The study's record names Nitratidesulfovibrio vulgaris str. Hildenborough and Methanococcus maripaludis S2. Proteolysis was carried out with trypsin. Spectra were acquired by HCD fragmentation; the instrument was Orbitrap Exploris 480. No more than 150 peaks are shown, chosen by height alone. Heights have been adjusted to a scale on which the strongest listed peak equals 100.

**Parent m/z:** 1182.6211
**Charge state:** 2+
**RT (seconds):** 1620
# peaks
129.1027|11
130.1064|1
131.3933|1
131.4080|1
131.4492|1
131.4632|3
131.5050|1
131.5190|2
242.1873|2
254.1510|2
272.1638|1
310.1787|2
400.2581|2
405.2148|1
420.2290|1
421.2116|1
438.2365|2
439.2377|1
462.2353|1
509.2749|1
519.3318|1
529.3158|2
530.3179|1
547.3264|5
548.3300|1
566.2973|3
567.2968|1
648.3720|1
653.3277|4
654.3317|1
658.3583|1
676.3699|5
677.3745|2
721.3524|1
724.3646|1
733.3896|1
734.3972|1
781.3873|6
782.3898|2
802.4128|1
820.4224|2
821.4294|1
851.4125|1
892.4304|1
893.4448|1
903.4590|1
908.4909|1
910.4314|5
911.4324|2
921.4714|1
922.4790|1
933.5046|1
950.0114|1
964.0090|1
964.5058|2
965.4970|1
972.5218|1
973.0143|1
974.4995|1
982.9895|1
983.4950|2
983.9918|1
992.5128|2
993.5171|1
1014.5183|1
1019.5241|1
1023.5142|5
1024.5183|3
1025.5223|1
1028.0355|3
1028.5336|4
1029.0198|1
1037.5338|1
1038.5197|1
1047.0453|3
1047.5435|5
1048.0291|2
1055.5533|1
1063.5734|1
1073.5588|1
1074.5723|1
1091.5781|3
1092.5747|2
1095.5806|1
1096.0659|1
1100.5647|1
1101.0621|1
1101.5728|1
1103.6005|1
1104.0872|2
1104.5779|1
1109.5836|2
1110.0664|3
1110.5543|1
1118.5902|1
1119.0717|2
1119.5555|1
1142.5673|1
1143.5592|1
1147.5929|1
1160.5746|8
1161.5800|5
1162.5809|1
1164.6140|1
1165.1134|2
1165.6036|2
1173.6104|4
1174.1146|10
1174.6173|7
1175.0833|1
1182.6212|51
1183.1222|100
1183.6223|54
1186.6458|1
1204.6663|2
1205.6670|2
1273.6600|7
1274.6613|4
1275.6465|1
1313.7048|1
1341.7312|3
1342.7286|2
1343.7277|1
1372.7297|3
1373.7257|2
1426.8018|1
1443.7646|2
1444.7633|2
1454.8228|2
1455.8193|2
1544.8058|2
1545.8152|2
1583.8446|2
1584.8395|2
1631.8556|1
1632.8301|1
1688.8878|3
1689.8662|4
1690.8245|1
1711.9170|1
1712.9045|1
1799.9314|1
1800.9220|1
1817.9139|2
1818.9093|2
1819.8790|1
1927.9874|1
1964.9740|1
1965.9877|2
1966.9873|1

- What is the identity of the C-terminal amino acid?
  Lysine, i.e. K.

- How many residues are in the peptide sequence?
  Length: 23 residues.

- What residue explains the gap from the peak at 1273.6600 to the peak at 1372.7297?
  Peak-to-peak difference 99.0697; matches valine (V), residue mass 99.0684.

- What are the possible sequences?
    ASIKFEGSTAVLHLEGASGAQYK	0.99

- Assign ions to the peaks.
  310.18 y2, 438.24 y3, 509.27 y4, 566.30 y5, 653.33 y6, 724.36 y7, 781.39 y8, 910.43 y9, 1023.51 y10, 1160.57 y11, 1273.66 y12, 1372.73 y13, 1443.76 y14, 1544.81 y15, 1631.86 y16, 1688.89 y17, 1817.91 y18, 1964.97 y19, 982.99 y19++, 1047.05 y20++, 272.16 b3, 400.26 b4, 547.33 b5, 676.37 b6, 733.39 b7, 820.42 b8, 921.47 b9, 992.51 b10, 1091.58 b11, 1204.67 b12, 1341.73 b13, 1454.82 b14, 1583.84 b15, 1711.92 b17, 964.01 b20++, 1028.04 b21++, 129.10 y1-H2O, 420.23 y3-H2O, 421.21 y3-NH3, 892.43 y9-H2O, 1142.57 y11-H2O, 1038.52 y20-NH3++, 254.15 b3-H2O, 529.32 b5-H2O, 658.36 b6-H2O, 802.41 b8-H2O, 903.46 b9-H2O, 974.50 b10-H2O, 1073.56 b11-H2O, 1186.65 b12-H2O, 1019.52 b21-NH3++, 1100.56 b22-H2O++, 519.33 a5, 648.37 a6, 1173.61 precursor-H2O++, 1174.11 precursor-NH3++, 1182.62 precursor++, 242.19 internal-IK, 405.21 internal-KFE, 462.24 internal-KFEG, 130.11 y1-H2O iso1, 439.24 y3 iso1, 530.32 b5-H2O iso1, 548.33 b5 iso1, 567.30 y5 iso1, 654.33 y6 iso1, 677.37 b6 iso1, 734.40 b7 iso1, 782.39 y8 iso1, 821.43 b8 iso1, 911.43 y9 iso1, 922.48 b9 iso1, 964.51 b20++ iso1, 983.50 y19++ iso1, 983.99 y19++ iso2, 993.52 b10 iso1, 1024.52 y10 iso1, 1025.52 y10 iso2, 1028.53 b21++ iso1, 1047.54 y20++ iso1, 1092.57 b11 iso1, 1101.06 b22-H2O++ iso1, 1101.57 b22-H2O++ iso2, 1161.58 y11 iso1, 1162.58 y11 iso2, 1174.62 precursor-NH3++ iso1, 1183.12 precursor++ iso1, 1183.62 precursor++ iso2, 1205.67 b12 iso1, 1274.66 y12 iso1, 1342.73 b13 iso1, 1343.73 b13 iso2, 1373.73 y13 iso1, 1444.76 y14 iso1, 1455.82 b14 iso1, 1545.82 y15 iso1, 1584.84 b15 iso1, 1818.91 y18 iso1, 1965.99 y19 iso1, 1966.99 y19 iso2

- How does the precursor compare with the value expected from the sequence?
  Theory gives m/z 1182.6133; the error is then +6.6 ppm.

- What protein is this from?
  Conserved domain protein (DVU_2326, Q729M4, Nitratidesulfovibrio vulgaris), residues 208 to 230.

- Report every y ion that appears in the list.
  y2, y3, y4, y5, y6, y7, y8, y9, y10, y11, y12, y13, y14, y15, y16, y17, y18, y19 and y20.

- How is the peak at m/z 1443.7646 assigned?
  m/z 1443.7646, ion y14, the last 14 residues (AVLHLEGASGAQYK), charge 1+.